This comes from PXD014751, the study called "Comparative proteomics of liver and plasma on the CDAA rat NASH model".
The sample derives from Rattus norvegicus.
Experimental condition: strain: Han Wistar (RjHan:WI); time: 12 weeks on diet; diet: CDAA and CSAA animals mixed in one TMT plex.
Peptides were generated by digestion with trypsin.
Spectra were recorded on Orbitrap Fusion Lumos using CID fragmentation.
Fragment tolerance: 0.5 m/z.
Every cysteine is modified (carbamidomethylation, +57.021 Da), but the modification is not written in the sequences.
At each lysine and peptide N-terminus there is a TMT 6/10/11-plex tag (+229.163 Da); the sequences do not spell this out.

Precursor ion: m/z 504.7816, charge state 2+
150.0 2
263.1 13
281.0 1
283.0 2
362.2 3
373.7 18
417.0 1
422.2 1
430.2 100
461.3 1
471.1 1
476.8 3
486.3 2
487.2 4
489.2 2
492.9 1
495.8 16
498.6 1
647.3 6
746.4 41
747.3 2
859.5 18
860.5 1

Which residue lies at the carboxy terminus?
It is methionine (M).

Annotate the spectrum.
y(1) at 150.0, y(2) at 263.1, y(3) at 362.2, parent-H2O++ at 495.8, b(5) at 647.3, b(6) at 746.4, b(6) iso1 at 747.3, b(7) at 859.5, b(7) iso1 at 860.5

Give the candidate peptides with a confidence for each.
- SGSSVVLM | 99%

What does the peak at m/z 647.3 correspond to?
What appears at m/z 647.3 is b(5), namely the first 5 residues (SGSSV), charge 1+.

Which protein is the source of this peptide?
Triokinase/FMN cyclase (Tkfc, Q4KLZ6), residues 258 to 265.